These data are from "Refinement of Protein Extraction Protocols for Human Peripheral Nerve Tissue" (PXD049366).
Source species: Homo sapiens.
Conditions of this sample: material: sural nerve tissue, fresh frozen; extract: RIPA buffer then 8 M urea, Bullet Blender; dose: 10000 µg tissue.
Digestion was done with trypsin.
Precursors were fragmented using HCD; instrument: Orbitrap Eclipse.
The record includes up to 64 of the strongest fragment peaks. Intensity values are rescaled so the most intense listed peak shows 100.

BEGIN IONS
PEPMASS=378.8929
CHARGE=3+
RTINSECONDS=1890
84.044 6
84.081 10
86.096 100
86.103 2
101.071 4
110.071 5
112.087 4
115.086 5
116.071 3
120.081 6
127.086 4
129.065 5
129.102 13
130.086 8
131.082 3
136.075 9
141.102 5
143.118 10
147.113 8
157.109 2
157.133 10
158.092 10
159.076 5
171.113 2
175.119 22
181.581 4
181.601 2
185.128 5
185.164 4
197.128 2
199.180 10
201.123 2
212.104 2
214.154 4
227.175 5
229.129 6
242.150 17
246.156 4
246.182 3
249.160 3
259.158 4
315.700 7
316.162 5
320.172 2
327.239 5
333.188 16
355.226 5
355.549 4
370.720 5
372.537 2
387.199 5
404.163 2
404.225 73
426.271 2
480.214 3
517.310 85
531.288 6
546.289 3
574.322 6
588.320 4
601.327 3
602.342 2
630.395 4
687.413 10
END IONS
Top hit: APALSPTRPPK (low, 50%)
Assignments:
imm(K-NH3)	84.081
imm(L/I)	86.096
imm(R-NH3)	112.087
y1-H2O	129.102
y1-NH3	130.086
a2	141.102
y1	147.113
y3²⁺	171.113
y4²⁺	249.160